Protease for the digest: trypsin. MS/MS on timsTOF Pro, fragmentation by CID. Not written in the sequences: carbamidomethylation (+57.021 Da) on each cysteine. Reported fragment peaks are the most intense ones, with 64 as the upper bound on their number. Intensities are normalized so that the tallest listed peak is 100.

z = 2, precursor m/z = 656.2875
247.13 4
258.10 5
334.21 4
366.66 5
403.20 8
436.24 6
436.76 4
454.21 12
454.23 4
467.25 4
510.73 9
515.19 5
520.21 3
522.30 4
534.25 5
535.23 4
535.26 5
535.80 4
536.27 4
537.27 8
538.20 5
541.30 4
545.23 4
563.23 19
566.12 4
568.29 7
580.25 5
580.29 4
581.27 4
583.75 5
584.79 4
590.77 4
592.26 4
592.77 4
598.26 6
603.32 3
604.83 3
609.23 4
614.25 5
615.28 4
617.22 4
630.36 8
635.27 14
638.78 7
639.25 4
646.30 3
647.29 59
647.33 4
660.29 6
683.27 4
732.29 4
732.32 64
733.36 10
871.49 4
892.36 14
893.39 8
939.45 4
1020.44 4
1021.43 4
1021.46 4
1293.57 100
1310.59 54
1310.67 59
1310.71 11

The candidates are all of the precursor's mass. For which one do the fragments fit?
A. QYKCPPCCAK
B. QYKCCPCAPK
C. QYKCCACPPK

A, QYKCPPCCAK.

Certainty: 99%
Peak labels: 366.66 y6++ | 403.20 b3-NH3 | 510.73 y8++ | 538.20 y4 | 563.23 b4-NH3 | 580.25 b4 | 583.75 y9-NH3++ | 592.26 y9++ | 592.77 y9++ M+1 | 635.27 y5 | 647.29 parent-H2O++ | 660.29 b5-NH3 | 732.32 y6 | 892.36 y7 | 1020.44 y8